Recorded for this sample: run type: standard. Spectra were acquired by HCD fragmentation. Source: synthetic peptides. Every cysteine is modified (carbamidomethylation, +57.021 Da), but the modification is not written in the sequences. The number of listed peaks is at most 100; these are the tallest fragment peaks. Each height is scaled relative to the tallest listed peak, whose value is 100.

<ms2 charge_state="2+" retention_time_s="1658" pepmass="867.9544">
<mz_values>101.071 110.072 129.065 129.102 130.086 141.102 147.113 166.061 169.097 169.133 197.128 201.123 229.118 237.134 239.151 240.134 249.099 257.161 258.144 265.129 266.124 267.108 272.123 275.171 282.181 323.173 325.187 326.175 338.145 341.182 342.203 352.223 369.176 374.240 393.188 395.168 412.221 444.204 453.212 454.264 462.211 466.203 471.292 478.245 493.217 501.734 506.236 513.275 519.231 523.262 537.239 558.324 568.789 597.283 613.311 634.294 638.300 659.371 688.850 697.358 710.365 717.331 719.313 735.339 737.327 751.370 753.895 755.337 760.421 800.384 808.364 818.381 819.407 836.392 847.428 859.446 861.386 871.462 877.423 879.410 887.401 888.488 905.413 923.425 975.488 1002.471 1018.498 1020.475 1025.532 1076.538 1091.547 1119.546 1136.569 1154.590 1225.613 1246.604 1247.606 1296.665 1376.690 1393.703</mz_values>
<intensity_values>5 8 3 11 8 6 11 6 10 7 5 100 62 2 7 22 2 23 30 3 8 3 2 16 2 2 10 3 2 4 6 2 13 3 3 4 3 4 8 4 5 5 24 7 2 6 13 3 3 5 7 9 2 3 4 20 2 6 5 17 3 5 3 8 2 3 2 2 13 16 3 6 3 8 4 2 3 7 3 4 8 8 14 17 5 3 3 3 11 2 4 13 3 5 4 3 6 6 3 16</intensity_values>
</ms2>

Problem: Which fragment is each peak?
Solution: 201.12 a2; 229.12 b2; 258.14 y2-NH3; 471.29 y4; 257.16 y2-H2O; 240.13 PAA internal; 634.29 PAAEHQ internal; 697.36 y13++; 1393.70 y13; 275.17 y2; 506.24 PAAEH internal; 369.18 PAAE internal; 760.42 y7; 147.11 y1; 129.10 y1-H2O; 1025.53 y9; 169.10 PA internal; 325.19 PVQ internal; 558.32 y5; 266.12 HQ internal; 888.49 y8; 110.07 H immonium; 130.09 y1-NH3; 169.13 PV-CO internal; 871.46 y8-NH3; 141.10 PA-CO internal; 1247.61 b12-NH3; 659.37 y6; 1296.67 y12; 342.20 b3; 1154.59 y10; 466.20 AEHQ internal; 101.07 Q immonium; 688.85 y13-NH3++; 975.49 b9; 197.13 PV internal; 1225.61 y11; 395.17 EHQ internal; 613.31 y11++; 454.26 y4-NH3; 847.43 b8; 513.28 y9++; 374.24 y3; 412.22 SPVQ internal; 1246.60 b12-H2O; 1376.69 y13-NH3; 710.37 b7; 1136.57 y10-H2O; 267.11 EH internal; 753.90 y14++; 859.45 parent-NH3++; 338.15 AEH internal; 282.18 LPA internal; 1076.54 b10; 249.10 EH-H2O internal; 568.79 y10-H2O++; 272.12 AAE internal

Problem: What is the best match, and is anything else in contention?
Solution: DILPAAEHQTTSPVQK
Estimated confidence: near certain

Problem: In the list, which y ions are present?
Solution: y1, y2, y3, y4, y5, y6, y7, y8, y9, y10, y11, y12, y13 and y14.

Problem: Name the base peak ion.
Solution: mz=201.123; ion=a2; description=the first 2 residues (DI), charge 1+, minus CO